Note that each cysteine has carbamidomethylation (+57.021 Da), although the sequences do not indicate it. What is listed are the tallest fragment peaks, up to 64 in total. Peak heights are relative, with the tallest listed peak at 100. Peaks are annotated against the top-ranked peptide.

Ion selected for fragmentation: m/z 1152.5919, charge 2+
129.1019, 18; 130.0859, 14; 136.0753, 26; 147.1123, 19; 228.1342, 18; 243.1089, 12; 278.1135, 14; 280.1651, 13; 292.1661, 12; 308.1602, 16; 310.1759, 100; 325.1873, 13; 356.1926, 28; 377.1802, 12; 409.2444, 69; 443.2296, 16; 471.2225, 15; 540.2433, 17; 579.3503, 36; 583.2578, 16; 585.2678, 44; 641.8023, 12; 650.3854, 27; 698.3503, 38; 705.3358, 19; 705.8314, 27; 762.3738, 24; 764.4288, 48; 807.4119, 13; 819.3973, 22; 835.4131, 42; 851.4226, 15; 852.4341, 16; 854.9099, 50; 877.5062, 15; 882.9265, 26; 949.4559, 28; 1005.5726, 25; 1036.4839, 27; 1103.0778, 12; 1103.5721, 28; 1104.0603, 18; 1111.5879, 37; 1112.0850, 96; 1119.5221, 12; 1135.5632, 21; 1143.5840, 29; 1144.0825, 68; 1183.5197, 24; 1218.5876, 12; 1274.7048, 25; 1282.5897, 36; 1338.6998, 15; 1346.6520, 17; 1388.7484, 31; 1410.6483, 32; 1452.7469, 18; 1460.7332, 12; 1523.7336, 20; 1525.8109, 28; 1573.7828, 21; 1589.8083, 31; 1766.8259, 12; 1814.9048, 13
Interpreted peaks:
147.1123: y1
310.1759: y2
409.2444: y3
579.3503: y5
650.3854: y6
764.4288: y7
877.5062: y8
1005.5726: y9
1338.6998: y12
1452.7469: y13
1589.8083: y14
325.1873: b3
852.4341: b7
129.1019: y1-H2O
130.0859: y1-NH3
292.1661: y2-H2O
1274.7048: y12-CH4SO
1388.7484: y13-CH4SO
1525.8109: y14-CH4SO
308.1602: b3-NH3
471.2225: b4-NH3
585.2678: b5-NH3
698.3503: b6-NH3
835.4131: b7-NH3
949.4559: b8-NH3
1036.4839: b9-NH3
1183.5197: b10-NH3
1282.5897: b11-NH3
641.8023: b11-NH3++
1410.6483: b12-NH3
705.3358: b12-H2O++
705.8314: b12-NH3++
1523.7336: b13-NH3
762.3738: b13-NH3++
819.3973: b14-NH3++
854.9099: b15-NH3++
882.9265: b16-H2O++
1143.5840: precursor-H2O++
1144.0825: precursor-NH3++
228.1342: int NI
243.1089: int NAG
278.1135: int YN
356.1926: int QLN
377.1802: int VYN
136.0753: imm(Y)
Proposed peptides:
1. QPVYNIHNSM[+15.9949]VQLNAGIVYK: 99%
Mods: oxidation on M10
Calculated mass: 2303.1732 Da
Matched intensity: 76%
Bond coverage: 12 of 19
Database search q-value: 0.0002
Neutral mass: 2303.169 Da
Cleavage: one end was not made by the enzyme
Residues whose order the peaks leave open: Q1-V3, Y4-I6, S9-V11, G16-I17

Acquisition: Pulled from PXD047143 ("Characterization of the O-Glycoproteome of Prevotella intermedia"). Material from Prevotella intermedia ATCC 25611 = DSM 20706 was analysed. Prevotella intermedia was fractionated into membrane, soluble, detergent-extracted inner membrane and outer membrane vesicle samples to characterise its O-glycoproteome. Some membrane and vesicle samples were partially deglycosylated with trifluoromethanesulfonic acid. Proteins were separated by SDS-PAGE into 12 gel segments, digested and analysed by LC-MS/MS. Protein digestion was performed with trypsin. Mass spectrometer: Orbitrap Fusion Lumos.